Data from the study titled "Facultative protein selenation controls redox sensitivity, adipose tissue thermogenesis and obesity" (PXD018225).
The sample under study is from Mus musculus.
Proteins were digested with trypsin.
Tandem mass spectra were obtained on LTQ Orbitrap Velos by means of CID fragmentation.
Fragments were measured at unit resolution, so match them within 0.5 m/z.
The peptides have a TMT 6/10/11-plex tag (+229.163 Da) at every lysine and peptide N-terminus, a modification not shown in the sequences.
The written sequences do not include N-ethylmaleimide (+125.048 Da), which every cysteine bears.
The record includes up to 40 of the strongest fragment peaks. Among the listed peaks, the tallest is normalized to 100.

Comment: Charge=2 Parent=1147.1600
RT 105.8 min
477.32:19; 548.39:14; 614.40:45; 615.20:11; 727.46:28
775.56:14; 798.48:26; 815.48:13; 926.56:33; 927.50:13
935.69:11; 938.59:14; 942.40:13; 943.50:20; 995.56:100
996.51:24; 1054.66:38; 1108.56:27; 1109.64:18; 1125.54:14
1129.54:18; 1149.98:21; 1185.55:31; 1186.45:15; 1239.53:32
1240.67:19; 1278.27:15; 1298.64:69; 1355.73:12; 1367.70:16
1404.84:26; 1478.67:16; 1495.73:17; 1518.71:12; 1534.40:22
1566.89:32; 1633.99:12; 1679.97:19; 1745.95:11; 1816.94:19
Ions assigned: 477.32 (y2+ +TK); 548.39 (y3+ +A); 775.56 (y5+ +NL); 938.59 (y6+ +Y); 995.56 (y7+ +G); 1108.56 (y8+ +I); 1239.53 (y9+ +M); 1367.70 (y10+ +Q); 1495.73 (y11+ +Q); 1566.89 (y12+ +A); 1679.97 (y13+ +L); 614.40 (b4+); 727.46 (b5+ +L); 798.48 (b6+ +A); 926.56 (b7+ +Q); 1054.66 (b8+ +Q); 1185.55 (b9+ +M); 1298.64 (b10+ +I); 1355.73 (b11+ +G); 1518.71 (b12+ +Y); 1745.95 (b14+ +NL); 1816.94 (b15+ +A); 927.50 (b7+ 13C); 996.51 (y7+ 13C); 1109.64 (y8+ 13C); 1186.45 (b9+ 13C); 1240.67 (y9+ 13C)
Interpretation: VVGELAQQMIGYNLATK - 99%
Theoretical neutral mass: 2292.2917 Da
Mass error: +6.0 ppm
Intensity explained: 77%
Protein match: Succinate--CoA ligase [GDP-forming] subunit beta, mitochondrial (Suclg2, Q9Z2I8)
Position in protein: 113-129
Taxon: Mus musculus
Precursor neutral mass: 2292.305 Da